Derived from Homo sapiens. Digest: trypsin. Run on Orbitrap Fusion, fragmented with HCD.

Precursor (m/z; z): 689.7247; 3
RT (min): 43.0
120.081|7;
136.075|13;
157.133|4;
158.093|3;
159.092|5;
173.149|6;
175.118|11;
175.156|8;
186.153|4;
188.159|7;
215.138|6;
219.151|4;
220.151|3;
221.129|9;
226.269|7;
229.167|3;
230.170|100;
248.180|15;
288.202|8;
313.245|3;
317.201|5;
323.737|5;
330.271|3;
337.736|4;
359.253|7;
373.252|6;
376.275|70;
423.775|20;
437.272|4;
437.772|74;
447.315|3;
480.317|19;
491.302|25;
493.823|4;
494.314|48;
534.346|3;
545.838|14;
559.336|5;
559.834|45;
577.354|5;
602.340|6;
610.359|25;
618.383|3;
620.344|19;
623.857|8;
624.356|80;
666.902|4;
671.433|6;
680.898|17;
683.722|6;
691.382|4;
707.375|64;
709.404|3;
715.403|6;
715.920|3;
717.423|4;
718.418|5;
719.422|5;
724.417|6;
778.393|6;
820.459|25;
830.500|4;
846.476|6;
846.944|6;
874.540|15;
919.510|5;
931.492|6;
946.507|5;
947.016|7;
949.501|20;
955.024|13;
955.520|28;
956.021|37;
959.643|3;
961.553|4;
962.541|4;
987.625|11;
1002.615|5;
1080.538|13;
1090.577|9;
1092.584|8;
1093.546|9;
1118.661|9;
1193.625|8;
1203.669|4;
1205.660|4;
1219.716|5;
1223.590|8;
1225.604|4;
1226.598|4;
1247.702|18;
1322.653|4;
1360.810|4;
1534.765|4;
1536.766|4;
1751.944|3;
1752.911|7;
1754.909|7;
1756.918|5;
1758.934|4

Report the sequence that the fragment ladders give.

The precursor ion (m/z 689.7247, charge 3+) has a neutral mass of 2066.152 Da.

y series, read from the C-terminus, starting from water plus a proton (19.018):
y1 376.275: +357.257 = K(+229.16)
y2 491.302: +115.027 = D
y3 620.344: +129.042 = E
y4 707.375: +87.031 = S
y5 820.459: +113.084 = L/I
y6 949.501: +129.042 = E
y7 1080.538: +131.037 = M
y8 1193.625: +113.087 = L/I
Whole peptide (MH+) minus the last y ion: 873.53 = a gap (residues unknown)

b fragments, read from the N-terminus, starting with one proton (1.007):
b1 317.201: +316.194 = S with the terminal +229.16
b? 874.540: +557.339 = a gap (residues unknown)
b? 987.625: +113.085 = L/I
b? 1118.661: +131.036 = M
b? 1247.702: +129.041 = E

What the steps support is [+229.1629]-S{557.339}LMELSEDK[+229.1629]; they leave the rest open. Any L could be I.

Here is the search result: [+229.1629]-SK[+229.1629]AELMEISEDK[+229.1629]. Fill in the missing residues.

K[+229.1629]AE accounts for the 557.339 gap (calc. 557.338).
Whole peptide: calculated 2066.154 Da, measured 2066.152.

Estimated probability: 99%
Annotation:
376.275: y1
491.302: y2
620.344: y3
707.375: y4
820.459: y5
949.501: y6
1080.538: y7
1193.625: y8
317.201: b1
337.736: b2(2+)
373.252: b3(2+)
874.540: b4
437.772: b4(2+)
987.625: b5
494.314: b5(2+)
1118.661: b6
559.834: b6(2+)
1247.702: b7
624.356: b7(2+)
680.898: b8(2+)
724.417: b9(2+)
359.253: y1-NH3
931.492: y6-H2O
715.403: b9-H2O(2+)
1219.716: a7
683.722: p-H2O(3+)
230.170: tag ion